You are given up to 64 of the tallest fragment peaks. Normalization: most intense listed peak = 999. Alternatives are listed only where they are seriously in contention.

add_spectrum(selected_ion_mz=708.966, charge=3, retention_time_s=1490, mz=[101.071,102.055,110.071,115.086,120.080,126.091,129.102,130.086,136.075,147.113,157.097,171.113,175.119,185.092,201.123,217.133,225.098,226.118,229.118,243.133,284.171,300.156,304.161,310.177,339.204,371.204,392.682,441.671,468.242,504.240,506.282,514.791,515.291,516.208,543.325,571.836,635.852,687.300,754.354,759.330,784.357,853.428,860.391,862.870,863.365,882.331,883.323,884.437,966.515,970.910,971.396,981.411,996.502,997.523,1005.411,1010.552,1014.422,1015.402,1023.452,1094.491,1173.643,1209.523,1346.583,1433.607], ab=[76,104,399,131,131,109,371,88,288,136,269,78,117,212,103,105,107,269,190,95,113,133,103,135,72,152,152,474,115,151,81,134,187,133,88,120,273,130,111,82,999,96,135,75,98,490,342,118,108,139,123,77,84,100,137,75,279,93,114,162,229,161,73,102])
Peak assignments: 147.11: y1 +K; 284.17: y2 +H; 371.20: y3 +S; 300.16: y5^2 +EV; 860.39: y7 +TC[Carbamidomethyl]; 1023.45: y8 +Y; 1094.49: y9 +A; 1209.52: y10 +D; 1346.58: y11 +H; 1433.61: y12 +S; 862.87: y14^2 +YQ; 970.91: y16^2 +SE; 1014.42: y17^2 +S; 185.09: b2 +PS; 516.21: b9^2; 129.10: y1-H2O; 130.09: y1-NH3; 1005.41: y17-H2O^2; 157.10: a2; 101.07: imm(Q); 102.06: imm(E); 110.07: imm(H); 136.08: imm(Y); 863.37: y14^2+i
Peptide candidates:
1) PSSEYQSHDAYTC[Carbamidomethyl]EVSHK (0.99)
Calculated monoisotopic mass: 2123.8854 Da | Bonds covered: 13 of 17 | Residues whose order the peaks leave open: S3-E4, Y5-Q6, T12-C13, E14-V15

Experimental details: The protease used was trypsin. Acquisition was done on Orbitrap Exploris 480.